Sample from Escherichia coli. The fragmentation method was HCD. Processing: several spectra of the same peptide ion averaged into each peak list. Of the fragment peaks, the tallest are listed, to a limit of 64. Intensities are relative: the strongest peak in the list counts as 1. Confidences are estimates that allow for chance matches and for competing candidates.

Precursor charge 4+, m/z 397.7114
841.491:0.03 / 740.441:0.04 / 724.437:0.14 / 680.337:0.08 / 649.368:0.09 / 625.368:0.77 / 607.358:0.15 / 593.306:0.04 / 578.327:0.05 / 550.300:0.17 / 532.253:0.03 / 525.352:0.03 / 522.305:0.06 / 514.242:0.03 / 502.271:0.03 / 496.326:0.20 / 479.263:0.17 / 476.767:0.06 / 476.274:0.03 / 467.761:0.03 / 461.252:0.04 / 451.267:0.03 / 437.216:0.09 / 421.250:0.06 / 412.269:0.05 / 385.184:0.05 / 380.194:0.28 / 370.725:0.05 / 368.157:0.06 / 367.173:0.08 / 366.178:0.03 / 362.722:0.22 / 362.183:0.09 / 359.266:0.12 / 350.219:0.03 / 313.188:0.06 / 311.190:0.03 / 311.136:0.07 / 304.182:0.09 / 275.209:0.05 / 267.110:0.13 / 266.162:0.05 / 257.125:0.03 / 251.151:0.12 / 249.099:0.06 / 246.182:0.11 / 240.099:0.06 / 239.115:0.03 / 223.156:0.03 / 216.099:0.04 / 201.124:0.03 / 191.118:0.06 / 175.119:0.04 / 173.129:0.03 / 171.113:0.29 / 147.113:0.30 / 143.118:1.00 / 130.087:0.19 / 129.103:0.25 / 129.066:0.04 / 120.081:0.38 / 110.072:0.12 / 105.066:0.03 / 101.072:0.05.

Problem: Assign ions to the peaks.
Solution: 101.072 a1, 110.072 H immonium, 120.081 F immonium, 129.103 y1-H2O, 130.087 y1-NH3, 147.113 y1, 239.115 b2-H2O, 240.099 b2-NH3, 257.125 b2, 275.209 y2, 311.136 b3-NH3, 367.173 b4-H2O, 368.157 b4-NH3, 370.725 y6++, 385.184 b4, 412.269 y3, 421.250 y7++, 476.274 y8-H2O++, 476.767 y8-NH3++, 514.242 b5-H2O, 525.352 y4, 532.253 b5, 740.441 y6, 841.491 y7

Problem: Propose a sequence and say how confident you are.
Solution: QQAGFSQTSQIHKK
Reliability: 0.99

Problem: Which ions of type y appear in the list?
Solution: y1, y2, y3, y4, y6 and y7.

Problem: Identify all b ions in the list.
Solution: b2, b4 and b5.